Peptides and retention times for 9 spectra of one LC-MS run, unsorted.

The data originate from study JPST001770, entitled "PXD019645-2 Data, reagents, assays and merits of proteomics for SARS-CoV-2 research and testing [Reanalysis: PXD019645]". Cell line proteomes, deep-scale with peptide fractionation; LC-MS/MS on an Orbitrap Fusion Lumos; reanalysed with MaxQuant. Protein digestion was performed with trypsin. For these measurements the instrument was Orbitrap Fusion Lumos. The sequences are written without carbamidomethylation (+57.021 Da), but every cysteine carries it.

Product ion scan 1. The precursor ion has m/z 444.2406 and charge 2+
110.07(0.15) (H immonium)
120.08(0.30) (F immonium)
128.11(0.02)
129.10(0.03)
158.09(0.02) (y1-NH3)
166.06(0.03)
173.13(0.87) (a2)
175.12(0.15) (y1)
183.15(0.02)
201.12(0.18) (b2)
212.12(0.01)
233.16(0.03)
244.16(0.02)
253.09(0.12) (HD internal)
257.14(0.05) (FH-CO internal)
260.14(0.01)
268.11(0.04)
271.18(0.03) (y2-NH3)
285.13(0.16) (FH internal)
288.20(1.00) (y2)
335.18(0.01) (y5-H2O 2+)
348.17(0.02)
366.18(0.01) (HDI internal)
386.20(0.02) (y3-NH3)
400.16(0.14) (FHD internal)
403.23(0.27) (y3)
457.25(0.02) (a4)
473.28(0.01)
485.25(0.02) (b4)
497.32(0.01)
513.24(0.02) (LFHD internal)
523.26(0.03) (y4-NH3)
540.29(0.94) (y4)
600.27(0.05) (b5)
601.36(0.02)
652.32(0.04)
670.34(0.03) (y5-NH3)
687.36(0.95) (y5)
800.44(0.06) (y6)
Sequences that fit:
- SLFHDIR [99%]
Retention time: 6.8 min

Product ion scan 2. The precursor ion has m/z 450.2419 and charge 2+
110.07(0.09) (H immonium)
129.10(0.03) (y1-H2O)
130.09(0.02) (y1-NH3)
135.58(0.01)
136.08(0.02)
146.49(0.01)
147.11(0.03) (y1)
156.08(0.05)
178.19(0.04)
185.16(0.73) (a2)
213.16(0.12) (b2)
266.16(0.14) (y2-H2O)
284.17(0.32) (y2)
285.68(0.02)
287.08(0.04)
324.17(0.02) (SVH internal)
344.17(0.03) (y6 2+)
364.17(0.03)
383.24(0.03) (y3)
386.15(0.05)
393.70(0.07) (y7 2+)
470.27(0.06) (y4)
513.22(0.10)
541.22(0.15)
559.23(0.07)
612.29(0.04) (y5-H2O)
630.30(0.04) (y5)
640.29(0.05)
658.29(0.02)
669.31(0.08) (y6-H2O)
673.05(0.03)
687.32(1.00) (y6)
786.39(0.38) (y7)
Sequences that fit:
- IVGCSVHK [99%]
Retention time: 3.0 min

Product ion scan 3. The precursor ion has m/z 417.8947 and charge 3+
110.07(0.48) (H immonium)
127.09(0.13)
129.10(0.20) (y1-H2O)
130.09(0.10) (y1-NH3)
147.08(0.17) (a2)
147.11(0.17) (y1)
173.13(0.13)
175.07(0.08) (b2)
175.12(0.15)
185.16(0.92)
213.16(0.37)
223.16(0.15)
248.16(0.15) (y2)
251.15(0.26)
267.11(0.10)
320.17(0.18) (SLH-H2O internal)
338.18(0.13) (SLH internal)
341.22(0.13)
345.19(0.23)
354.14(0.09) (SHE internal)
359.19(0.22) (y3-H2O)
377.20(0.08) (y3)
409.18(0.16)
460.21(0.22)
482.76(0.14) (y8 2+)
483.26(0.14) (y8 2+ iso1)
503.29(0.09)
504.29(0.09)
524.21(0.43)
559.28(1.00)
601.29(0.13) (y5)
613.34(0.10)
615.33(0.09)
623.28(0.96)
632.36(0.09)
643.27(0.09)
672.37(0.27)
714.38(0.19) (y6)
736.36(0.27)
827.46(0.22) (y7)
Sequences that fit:
- SSLHLLSHETK [99%]
Retention time: 4.9 min

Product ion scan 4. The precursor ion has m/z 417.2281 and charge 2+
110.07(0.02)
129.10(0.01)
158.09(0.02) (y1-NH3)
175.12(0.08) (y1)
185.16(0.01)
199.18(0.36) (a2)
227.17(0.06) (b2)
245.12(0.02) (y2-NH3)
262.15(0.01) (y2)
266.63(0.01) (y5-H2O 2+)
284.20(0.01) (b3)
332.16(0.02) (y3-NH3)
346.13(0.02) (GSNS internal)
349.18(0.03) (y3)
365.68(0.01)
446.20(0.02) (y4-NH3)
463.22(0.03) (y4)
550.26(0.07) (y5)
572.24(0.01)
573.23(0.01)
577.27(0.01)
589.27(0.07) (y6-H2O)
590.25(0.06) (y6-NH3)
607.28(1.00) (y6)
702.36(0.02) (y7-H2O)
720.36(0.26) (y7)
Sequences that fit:
- LLGSNSSR [99%]
Retention time: 3.6 min

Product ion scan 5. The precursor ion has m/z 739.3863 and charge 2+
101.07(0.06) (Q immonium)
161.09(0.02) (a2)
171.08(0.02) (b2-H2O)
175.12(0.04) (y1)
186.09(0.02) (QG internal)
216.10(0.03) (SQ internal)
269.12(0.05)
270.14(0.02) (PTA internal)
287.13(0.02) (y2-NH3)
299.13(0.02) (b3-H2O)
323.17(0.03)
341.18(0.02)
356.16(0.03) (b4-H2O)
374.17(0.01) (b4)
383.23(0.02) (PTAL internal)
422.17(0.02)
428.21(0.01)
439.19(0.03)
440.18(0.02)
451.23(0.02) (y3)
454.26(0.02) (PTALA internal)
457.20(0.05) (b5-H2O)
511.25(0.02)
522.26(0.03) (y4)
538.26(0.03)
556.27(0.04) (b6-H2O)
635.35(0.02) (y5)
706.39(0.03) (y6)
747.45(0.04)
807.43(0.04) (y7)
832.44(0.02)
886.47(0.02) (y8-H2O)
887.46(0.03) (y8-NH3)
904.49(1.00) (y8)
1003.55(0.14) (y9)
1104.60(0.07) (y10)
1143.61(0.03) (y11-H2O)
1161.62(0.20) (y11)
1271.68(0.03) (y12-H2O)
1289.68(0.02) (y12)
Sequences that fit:
- TSQGTVPTALAFER [99%]
Retention time: 10.4 min

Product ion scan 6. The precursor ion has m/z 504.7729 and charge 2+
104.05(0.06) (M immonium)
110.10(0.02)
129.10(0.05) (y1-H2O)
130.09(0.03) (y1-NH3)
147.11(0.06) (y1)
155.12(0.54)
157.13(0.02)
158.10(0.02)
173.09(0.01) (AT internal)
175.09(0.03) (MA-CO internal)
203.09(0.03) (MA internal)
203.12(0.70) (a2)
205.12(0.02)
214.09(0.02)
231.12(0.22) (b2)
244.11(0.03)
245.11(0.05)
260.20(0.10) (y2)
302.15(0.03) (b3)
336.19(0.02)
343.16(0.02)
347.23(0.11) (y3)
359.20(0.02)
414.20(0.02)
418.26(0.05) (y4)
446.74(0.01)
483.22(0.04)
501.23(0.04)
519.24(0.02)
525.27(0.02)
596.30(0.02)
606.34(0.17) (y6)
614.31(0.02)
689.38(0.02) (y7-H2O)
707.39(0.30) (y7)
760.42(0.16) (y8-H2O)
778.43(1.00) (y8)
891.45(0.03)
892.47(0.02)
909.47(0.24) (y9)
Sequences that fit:
- VMATTSASLK [99%]
Retention time: 5.7 min

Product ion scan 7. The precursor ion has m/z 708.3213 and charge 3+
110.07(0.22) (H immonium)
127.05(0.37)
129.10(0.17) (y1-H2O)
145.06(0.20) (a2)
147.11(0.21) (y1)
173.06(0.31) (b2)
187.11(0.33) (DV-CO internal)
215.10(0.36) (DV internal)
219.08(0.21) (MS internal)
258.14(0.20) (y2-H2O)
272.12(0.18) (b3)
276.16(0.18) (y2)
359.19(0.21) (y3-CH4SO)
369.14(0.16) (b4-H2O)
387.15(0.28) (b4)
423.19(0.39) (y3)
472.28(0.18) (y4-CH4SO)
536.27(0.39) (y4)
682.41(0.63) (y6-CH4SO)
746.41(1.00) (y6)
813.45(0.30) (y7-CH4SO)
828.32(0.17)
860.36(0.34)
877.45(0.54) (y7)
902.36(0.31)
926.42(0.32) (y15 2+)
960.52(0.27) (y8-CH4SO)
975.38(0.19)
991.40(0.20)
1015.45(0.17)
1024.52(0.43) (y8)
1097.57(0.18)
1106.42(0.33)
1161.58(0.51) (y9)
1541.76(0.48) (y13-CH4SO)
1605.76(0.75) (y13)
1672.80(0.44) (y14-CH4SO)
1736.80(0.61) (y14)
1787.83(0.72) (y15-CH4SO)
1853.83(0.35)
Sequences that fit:
- GDVDMSEVEHFMPILM[+15.9949]EK [99%]
Retention time: 14.8 min

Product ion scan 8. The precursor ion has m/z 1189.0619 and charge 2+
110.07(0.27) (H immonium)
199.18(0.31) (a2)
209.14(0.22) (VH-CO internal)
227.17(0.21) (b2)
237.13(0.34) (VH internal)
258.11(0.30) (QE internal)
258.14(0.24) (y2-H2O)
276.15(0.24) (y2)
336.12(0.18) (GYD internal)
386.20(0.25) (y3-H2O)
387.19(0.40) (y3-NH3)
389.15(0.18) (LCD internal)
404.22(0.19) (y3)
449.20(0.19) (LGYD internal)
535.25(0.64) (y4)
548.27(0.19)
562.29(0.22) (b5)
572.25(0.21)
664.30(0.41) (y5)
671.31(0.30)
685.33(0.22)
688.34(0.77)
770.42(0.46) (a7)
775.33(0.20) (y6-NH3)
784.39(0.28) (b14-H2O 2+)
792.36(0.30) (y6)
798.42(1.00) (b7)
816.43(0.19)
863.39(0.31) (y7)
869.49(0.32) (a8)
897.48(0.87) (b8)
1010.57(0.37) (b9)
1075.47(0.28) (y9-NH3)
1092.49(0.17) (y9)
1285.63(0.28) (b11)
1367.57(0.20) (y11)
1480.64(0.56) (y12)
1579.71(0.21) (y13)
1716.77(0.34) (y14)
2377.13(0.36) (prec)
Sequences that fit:
- LLGYDVHVLCDQTAQEMQEK [99%]
Retention time: 11.8 min

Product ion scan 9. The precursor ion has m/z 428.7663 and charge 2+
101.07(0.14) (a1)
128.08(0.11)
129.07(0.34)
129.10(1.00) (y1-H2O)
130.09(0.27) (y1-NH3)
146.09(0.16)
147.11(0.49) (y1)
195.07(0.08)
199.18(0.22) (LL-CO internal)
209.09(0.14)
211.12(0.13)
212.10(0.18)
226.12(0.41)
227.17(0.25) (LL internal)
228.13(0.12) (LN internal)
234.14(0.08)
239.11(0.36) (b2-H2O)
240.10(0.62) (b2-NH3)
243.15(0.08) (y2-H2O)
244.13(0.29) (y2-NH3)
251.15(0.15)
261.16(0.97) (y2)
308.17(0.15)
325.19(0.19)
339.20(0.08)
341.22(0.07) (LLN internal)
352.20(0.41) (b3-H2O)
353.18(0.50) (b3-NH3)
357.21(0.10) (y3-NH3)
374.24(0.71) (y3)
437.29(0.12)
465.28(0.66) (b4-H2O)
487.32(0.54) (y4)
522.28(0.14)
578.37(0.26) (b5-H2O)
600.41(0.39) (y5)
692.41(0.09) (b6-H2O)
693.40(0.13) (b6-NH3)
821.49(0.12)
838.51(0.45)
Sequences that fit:
- QQLLLNK [99%]
Retention time: 6.6 min